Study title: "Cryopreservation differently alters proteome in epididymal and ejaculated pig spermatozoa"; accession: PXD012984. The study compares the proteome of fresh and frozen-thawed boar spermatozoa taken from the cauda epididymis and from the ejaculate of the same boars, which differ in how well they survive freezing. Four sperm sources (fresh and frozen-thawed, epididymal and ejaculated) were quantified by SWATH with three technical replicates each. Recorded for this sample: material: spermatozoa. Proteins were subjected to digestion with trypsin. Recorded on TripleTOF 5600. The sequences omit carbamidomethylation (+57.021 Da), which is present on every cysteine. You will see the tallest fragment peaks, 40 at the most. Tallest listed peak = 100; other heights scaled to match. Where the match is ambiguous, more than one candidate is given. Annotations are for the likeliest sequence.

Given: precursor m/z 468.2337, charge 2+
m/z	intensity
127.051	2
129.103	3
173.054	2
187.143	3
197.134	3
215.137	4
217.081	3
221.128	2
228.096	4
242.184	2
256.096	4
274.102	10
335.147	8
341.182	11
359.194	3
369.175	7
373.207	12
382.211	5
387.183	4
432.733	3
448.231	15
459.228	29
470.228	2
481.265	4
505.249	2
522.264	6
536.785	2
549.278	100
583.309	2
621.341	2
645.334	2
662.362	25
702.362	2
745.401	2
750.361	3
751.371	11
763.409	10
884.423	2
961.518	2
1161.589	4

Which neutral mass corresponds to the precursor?
Subtract 1.00728 from the m/z and multiply the result by 2: 934.453 Da.

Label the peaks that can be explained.
335.147 y2 +CR
448.231 y3 +L
549.278 y4 +T
662.362 y5 +L
763.409 y6 +T
382.211 y6++
173.054 b2 +GD
274.102 b3 +T
387.183 b4 +L
645.334 y5-NH3
745.401 y6-H2O
369.175 b4-H2O
583.309 b6-H2O
459.228 precursor-H2O++
187.143 int(TL-CO)
215.137 int(TL)
217.081 int(DT)

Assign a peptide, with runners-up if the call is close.
GDTLTLCR (almost certain)

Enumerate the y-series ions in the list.
y2, y3, y4, y5 and y6.

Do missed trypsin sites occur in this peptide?
The peptide contains none.